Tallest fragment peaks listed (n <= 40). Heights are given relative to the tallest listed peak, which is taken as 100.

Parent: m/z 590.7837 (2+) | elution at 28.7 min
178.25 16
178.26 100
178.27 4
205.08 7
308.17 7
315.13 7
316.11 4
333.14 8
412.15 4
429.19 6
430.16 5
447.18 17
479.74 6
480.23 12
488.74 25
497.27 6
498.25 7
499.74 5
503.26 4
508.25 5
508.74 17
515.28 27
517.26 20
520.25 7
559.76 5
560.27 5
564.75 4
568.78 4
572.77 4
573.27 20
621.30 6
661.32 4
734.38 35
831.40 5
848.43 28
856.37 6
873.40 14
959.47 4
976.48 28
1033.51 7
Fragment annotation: 205.08 = y2 +GE | 333.14 = y3 +Q | 447.18 = y4 +N | 560.27 = y5 +L | 661.32 = y6 +T | 873.40 = y8 +PD | 308.17 = b3 +LGH | 520.25 = b5 +PD | 621.30 = b6 +T | 734.38 = b7 +L | 848.43 = b8 +N | 976.48 = b9 +Q | 488.74 = b9++ | 1033.51 = b10 +G | 517.26 = b10++ | 315.13 = y3-H2O | 316.11 = y3-NH3 | 430.16 = y4-NH3 | 856.37 = y8-NH3 | 831.40 = b8-NH3 | 959.47 = b9-NH3 | 479.74 = b9-H2O++ | 480.23 = b9-NH3++ | 508.25 = b10-H2O++ | 508.74 = b10-NH3++
Interpretation: LGHPDTLNQGE 99%
PTMs: none
Formula: C49H77N15O19
Precursor error: +0.7 ppm
Bonds covered: 7 of 10
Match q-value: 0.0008
From protein: Protein S100-A9 (S100A9, P06702)
Position in protein: 26-36
Organism: Homo sapiens
Neutral mass: 1179.553 Da
Order not shown by the fragments: L1-H3, P4-D5

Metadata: Organism of origin: Homo sapiens. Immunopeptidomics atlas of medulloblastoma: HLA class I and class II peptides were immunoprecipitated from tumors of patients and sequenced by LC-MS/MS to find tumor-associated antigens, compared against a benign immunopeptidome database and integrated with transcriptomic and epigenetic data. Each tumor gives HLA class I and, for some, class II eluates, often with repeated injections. Recorded for this sample: material: brain tumor tissue; clinical group: medulloblastoma; extract: HLA class I immunoprecipitation (W6/32). No protease was added before measurement. Setup: Orbitrap Fusion Lumos, CID.